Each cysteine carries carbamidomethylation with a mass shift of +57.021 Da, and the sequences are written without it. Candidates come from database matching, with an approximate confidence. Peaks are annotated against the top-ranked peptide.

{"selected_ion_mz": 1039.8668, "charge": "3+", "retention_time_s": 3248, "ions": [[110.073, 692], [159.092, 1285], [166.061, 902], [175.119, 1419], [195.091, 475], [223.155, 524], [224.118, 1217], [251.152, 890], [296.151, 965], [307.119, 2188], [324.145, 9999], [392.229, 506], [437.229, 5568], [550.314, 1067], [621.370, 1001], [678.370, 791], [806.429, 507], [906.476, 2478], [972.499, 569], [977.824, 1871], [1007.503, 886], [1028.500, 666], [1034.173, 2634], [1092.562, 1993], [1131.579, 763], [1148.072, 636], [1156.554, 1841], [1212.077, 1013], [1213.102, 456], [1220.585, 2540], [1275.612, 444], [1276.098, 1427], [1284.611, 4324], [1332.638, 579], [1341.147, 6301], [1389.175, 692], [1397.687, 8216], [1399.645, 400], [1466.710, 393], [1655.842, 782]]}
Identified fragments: {"110.073": "Imm-H", "159.092": "Imm-W", "175.119": "y1", "223.155": "int. HL-CO", "251.152": "int. HL", "296.151": "a2", "324.145": "b2", "437.229": "b3", "550.314": "b4", "621.370": "y5", "678.370": "b5", "806.429": "b6", "906.476": "y15^2", "1007.503": "y17^2", "1092.562": "y19^2", "1131.579": "y9", "1148.072": "y20-NH3^2", "1655.842": "y14"}
Peptide: WHLLQQQGLSDRPQGLESFFEAYLVR
Match probability: 99%
Mods: none
Precursor mass error: -1.5 ppm
Backbone bonds with an ion: 12 of 25
Species: Bos taurus
Precursor neutral mass: 3116.579 Da

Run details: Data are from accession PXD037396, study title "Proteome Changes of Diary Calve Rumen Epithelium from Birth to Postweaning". Sample from Bos taurus. Sample conditions: strain: Holstein; material: rumen epithelium. The enzyme used for digestion was trypsin. The measurements used Q Exactive HF as the mass spectrometer and HCD for fragmentation.